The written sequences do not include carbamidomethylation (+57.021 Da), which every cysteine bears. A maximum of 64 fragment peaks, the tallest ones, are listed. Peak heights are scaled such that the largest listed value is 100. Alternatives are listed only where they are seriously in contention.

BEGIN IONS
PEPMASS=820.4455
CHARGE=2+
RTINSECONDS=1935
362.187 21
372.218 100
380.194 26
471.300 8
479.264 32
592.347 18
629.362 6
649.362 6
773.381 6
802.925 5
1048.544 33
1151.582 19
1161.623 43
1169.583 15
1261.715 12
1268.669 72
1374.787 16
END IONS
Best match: HELVLGNTFSAVPGAK
Confidence in the match: 0.90
Modifications: none
Monoisotopic mass: 1638.8730 Da
Error: +2.1 ppm
Bonds covered: 7 of 15
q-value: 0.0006
Order not shown by the fragments: H1-L3, N7-F9, S10-A11, P13-K16
Peaks accounted for: 362.187 b3-18, 372.218 y4, 380.194 b3, 471.300 y5, 479.264 b4, 592.347 b5, 629.362 y7, 649.362 b6, 1048.544 y11, 1151.582 b11-18, 1161.623 y12, 1169.583 b11, 1268.669 b12

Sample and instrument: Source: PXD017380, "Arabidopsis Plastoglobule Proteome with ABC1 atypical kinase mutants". Derived from Arabidopsis thaliana. The sample: strain: Col-0; time: 2.5 weeks growth; medium: soil, 16 hour photoperiod. The protease here was trypsin. These spectra were measured on Q Exactive.